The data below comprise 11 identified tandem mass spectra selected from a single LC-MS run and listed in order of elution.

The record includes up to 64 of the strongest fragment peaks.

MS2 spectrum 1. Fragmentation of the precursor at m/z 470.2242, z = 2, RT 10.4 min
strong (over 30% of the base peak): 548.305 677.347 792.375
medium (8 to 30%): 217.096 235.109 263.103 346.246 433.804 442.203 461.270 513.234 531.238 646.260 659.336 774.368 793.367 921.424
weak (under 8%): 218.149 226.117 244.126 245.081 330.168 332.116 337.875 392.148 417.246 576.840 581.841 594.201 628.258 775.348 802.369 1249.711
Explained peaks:
y2 +AK: 218.149
y3 +K: 346.246
y4 +D: 461.270
y5 +S: 548.305
y6 +E: 677.347
y7 +D: 792.375
b2 +FD: 263.103
b3 +E: 392.148
b5 +SD: 594.201
y6-H2O: 659.336
y6-H2O(2+): 330.168
y7-H2O: 774.368
y7-NH3: 775.348
a2: 235.109
Leading candidate: FDESDKAK [almost certain]
Mass error: -0.7 ppm | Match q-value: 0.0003 | Order not fixed by the main ion series: A7-K8

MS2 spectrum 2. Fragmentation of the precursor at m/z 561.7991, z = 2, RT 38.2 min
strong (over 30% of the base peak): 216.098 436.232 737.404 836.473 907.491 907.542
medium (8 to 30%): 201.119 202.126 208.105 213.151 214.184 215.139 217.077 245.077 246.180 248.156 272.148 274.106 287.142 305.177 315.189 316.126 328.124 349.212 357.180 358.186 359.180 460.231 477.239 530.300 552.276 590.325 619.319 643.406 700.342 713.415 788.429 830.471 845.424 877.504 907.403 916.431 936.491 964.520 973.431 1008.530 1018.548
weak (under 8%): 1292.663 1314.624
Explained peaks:
y4: 477.239
y5 +I: 590.325
y6 +F: 737.404
y7 +V: 836.473
y8 +A: 907.491
y9 +T: 1008.530
b2 +NT: 216.098
Leading candidate: NTAVFINTSR [almost certain]
Mass error: +0.6 ppm | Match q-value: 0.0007 | Order not fixed by the main ion series: N7-R10

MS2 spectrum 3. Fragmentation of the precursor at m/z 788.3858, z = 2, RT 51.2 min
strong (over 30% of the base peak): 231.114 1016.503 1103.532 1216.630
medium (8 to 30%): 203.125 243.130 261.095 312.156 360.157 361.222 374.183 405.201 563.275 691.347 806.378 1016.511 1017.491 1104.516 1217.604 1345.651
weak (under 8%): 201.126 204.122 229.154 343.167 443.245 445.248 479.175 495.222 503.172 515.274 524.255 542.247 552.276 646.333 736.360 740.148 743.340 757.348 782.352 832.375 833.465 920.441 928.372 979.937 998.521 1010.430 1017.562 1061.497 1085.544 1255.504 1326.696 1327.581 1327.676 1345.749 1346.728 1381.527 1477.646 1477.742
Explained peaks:
y3 +SVR: 361.222
y5 +SD: 563.275
y6 +Q: 691.347
y7 +D: 806.378
y9 +PL: 1016.503
y10 +S: 1103.532
y10(2+): 552.276
y11 +I: 1216.630
y12 +E: 1345.651
b2 +VM: 231.114
b3 +E: 360.157
a2: 203.125
Leading candidate: VMEISPLDQSDSVR [almost certain]
Mass error: -2.5 ppm | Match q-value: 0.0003 | Order not fixed by the main ion series: V1-M2, P6-L7, S10-D11, S12-R14

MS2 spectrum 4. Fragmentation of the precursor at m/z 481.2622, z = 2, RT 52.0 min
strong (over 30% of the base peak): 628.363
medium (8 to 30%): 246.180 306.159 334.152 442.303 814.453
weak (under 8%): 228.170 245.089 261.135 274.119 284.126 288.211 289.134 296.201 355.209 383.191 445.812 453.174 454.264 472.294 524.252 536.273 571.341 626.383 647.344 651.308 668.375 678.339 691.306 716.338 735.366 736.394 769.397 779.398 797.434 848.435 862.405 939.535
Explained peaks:
y2 +VK: 246.180
y4 +PV: 442.303
y5 +E: 571.341
y6 +G: 628.363
b2 +FW: 334.152
b6: 716.338
y2-H2O: 228.170
a2: 306.159
GEPV internal: 383.191
Leading candidate: FWGEPVVK [almost certain]
Mass error: +3.1 ppm | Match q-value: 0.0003 | Order not fixed by the main ion series: F1-W2, P5-V6, V7-K8

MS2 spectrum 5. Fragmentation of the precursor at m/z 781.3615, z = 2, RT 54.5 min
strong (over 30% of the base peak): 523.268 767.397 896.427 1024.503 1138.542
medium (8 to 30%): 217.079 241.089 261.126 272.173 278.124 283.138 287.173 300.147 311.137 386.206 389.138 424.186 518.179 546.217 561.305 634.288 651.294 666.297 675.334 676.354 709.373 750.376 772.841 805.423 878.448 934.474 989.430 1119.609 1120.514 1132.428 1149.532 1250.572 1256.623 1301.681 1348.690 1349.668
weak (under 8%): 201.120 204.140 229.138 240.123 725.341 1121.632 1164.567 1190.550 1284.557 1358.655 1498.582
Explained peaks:
y2 +PR: 272.173
y4 +HN: 523.268
y6 +PF: 767.397
y7 +E: 896.427
y8 +Q: 1024.503
y9 +N: 1138.542
y10(2+) +Y: 651.294
b2 +[+42.0106]-AF: 261.126
b3 +Y: 424.186
b5 +NQ: 666.297
y6-NH3: 750.376
y9-H2O: 1120.514
y10-NH3: 1284.557
precursor-NH3(2+): 772.841
Leading candidate: [+42.0106]-AFYNQEPFHNPR [almost certain]
Mass error: -1.6 ppm | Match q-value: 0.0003 | Taxon: Oncorhynchus mykiss | Order not fixed by the main ion series: A1-F2, P7-F8, H9-N10, P11-R12

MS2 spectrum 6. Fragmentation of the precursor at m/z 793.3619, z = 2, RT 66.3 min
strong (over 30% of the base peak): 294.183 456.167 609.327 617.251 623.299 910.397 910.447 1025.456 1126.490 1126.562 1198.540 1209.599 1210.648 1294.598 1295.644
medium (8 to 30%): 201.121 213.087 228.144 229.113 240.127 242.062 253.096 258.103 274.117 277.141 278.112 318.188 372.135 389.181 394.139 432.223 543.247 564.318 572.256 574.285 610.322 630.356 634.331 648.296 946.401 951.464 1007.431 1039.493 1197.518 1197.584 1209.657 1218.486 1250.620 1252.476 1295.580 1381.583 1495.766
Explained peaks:
y2 +FK: 294.183
y5 +TVD: 609.327
y7 +WD: 910.447
y8 +D: 1025.456
y9 +T: 1126.490
y11 +PA: 1294.598
b4: 389.181
y8-H2O: 1007.431
b3-H2O: 274.117
b6-H2O: 543.247
Leading candidate: GFSPATDWDTVDFK [almost certain]
Mass error: -0.2 ppm | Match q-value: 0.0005 | Order not fixed by the main ion series: G1-S3, W8-D9, T10-D12, F13-K14

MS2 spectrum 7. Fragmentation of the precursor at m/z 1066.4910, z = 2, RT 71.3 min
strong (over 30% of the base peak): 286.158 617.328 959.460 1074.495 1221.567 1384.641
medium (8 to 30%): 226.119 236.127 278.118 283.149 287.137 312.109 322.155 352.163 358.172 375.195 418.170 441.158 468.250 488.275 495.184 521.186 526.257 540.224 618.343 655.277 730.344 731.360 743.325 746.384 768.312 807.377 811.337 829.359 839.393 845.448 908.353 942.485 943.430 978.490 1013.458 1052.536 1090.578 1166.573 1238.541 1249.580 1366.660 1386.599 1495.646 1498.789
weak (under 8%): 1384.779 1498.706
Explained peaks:
y3 +AER: 375.195
y4 +L: 488.275
y5 +E: 617.328
y7 +VE: 845.448
y8 +N: 959.460
y9 +D: 1074.495
y10 +F: 1221.567
y11 +Y: 1384.641
b2 +VW: 286.158
b11: 1386.599
y2-NH3: 287.137
y3-NH3: 358.172
y12-NH3: 1495.646
b6-H2O: 730.344
Leading candidate: VWYNGQYFDNVEELAER [almost certain]
Mass error: +1.3 ppm | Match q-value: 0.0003 | Taxon: Oncorhynchus mykiss | Order not fixed by the main ion series: V1-W2, Y3-Q6, A15-R17

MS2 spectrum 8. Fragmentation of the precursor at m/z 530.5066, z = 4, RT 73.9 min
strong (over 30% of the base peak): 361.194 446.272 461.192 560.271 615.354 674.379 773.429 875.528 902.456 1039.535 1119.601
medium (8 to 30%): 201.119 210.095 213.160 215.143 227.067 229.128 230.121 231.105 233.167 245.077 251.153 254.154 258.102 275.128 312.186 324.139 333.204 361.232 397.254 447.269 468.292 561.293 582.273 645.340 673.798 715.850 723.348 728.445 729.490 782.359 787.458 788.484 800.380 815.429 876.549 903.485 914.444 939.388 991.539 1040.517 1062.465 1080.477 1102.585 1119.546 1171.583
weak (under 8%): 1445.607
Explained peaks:
y2 +WR: 361.194
y6: 773.429
y7 +E: 902.456
y8 +H: 1039.535
y11(2+) +DYI: 715.850
b2 +HH: 275.128
b4 +AD: 461.192
b9: 1080.477
b11(2+) +HE: 673.798
y15-NH3(2+): 914.444
b9-H2O: 1062.465
Leading candidate: HHADVEDYIHEVIAEWR [highly likely]
Mass error: +2.5 ppm | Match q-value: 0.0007 | Order not fixed by the main ion series: A3-D4, V5-E6, D7-I9, V12-E15, W16-R17

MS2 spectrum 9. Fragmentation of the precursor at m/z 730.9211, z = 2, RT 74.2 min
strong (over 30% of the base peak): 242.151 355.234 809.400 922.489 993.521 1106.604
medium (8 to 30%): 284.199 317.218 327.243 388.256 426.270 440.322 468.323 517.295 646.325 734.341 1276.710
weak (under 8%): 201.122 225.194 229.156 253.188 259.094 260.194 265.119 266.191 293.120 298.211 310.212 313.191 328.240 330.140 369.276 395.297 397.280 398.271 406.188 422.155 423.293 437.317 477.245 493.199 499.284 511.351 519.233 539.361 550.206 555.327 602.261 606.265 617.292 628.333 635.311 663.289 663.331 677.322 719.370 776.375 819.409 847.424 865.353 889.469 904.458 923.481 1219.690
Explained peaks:
y2 +IK: 260.194
y3 +G: 317.218
y4 +A: 388.256
y5 +E: 517.295
y7 +YE: 809.400
y8 +L: 922.489
y9 +A: 993.521
y10 +I: 1106.604
y11 +L: 1219.690
y12 +G: 1276.710
b3 +ALG: 242.151
b4 +L: 355.234
b5 +I: 468.323
b6 +A: 539.361
y5-H2O: 499.284
y6-H2O: 628.333
a5: 440.322
EE internal: 259.094
LIA internal: 298.211
LGLI internal: 397.280
YEE internal: 422.155
Leading candidate: ALGLIALYEEAGIK [almost certain]
Mass error: -0.7 ppm | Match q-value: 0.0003 | Order not fixed by the main ion series: A1-L2, Y8-E9, I13-K14

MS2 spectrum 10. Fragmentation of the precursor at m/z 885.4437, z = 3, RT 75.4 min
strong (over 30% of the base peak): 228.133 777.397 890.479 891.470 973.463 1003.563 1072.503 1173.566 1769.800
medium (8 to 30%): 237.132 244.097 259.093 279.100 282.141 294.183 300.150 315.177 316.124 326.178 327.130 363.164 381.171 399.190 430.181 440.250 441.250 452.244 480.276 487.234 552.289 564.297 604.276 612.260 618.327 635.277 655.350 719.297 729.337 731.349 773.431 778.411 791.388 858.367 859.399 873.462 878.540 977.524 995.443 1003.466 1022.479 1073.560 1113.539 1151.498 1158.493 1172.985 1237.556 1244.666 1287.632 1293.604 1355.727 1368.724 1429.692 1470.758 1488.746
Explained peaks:
y2 +FK: 294.183
y3 +F: 441.250
y7: 859.399
y8 +N: 973.463
y8(2+): 487.234
y9 +V: 1072.503
y10 +T: 1173.566
b2 +VH: 237.132
b7: 777.397
b8 +I: 890.479
b9 +I: 1003.563
y4-H2O: 552.289
b8-NH3: 873.462
Leading candidate: VHSQPVEIIYDSLTVNSMAEFFK [highly likely]
Mass error: -0.2 ppm | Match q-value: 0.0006 | Order not fixed by the main ion series: V1-H2, S3-E7, Y10-L13, S17-E20, F22-K23

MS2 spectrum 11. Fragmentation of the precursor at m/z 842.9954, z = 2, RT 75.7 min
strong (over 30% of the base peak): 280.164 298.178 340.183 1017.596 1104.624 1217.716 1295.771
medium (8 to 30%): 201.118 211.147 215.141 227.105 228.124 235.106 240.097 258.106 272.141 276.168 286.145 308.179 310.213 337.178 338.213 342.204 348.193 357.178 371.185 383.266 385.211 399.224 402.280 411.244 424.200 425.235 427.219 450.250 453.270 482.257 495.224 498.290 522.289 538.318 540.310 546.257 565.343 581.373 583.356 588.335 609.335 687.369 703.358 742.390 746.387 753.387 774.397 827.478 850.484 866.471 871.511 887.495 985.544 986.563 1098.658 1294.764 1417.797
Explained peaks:
y5: 565.343
y9: 1017.596
y10 +S: 1104.624
y11 +L: 1217.716
b6: 581.373
IPS-H2O internal: 280.164
IPS internal: 298.178
LYA internal: 348.193
LSPE internal: 427.219
PELL internal: 453.270
PSILS internal: 498.290
PELLYA internal: 687.369
Leading candidate: GIPSILSPELLYALAK [highly likely]
Mass error: -2.9 ppm | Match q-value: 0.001 | Taxon: Oncorhynchus mykiss | Order not fixed by the main ion series: G1-I5, P8-L11, Y12-K16

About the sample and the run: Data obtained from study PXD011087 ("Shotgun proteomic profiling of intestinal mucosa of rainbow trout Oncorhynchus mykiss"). In terms of species, the sample is from Oncorhynchus mykiss. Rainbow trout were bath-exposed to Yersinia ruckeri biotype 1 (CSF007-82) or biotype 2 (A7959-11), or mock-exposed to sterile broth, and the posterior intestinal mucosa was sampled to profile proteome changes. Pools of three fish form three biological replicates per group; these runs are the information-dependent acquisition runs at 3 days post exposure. Sample conditions: material: posterior intestinal mucosa; treatment: Yersinia ruckeri biotype 2 (A7959-11) bath exposure; time: 3 days post exposure; extract: FASP tryptic digest. The digest was prepared with trypsin. Acquisition was done on TripleTOF 5600.